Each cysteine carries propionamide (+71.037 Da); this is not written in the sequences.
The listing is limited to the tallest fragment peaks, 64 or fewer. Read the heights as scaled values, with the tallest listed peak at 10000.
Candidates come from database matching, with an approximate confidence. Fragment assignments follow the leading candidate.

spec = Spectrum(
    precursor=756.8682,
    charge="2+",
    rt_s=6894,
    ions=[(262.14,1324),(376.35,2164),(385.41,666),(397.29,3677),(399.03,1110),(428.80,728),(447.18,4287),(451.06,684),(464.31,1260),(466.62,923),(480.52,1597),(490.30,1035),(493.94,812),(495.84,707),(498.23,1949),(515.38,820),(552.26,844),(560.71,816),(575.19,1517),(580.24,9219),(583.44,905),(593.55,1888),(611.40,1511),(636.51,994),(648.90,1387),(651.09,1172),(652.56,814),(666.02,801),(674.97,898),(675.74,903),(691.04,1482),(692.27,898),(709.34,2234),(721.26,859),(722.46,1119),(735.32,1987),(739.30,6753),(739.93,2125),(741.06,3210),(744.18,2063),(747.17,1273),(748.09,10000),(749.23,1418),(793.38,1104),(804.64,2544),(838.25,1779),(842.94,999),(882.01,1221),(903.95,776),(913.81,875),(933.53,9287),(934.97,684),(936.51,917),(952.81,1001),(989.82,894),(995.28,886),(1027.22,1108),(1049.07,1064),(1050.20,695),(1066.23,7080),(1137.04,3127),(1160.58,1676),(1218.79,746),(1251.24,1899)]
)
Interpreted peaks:
| m/z | ion |
|---|---|
| 262.14 | y2 +SR |
| 376.35 | y3 +N |
| 447.18 | y4 +A |
| 933.53 | y8 |
| 1160.58 | y10 +NI |
| 580.24 | b5 |
| 709.34 | b6 +E |
| 838.25 | b7 +E |
| 1066.23 | b9 +DI |
| 552.26 | a5 |
| 748.09 | p-H2O++ |
Top hit: (pyro)-QLQNIEEDIANSR (confidence 99%)
PTMs: cyclisation to pyroglutamate on the N-terminus
Molecular formula: C62H101N19O25
Intensity explained: 40%
Bond coverage: 7 of 12
Source protein: LemA family protein (CPZ25_016500, A0A4P9CB78)
Organism: Eubacterium maltosivorans
Neutral mass: 1511.722 Da
Residues the ladder does not order: Q1-Q3, N4-I5, D8-I9, S12-R13

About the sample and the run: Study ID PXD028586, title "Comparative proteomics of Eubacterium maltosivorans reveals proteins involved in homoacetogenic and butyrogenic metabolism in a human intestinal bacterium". The sample derives from Eubacterium maltosivorans. The sample: material: cells; time: late exponential phase. Proteolytic enzyme: trypsin. Instrument: LTQ Orbitrap; fragmentation: CID. Expect fragment mass errors of up to 0.5 m/z.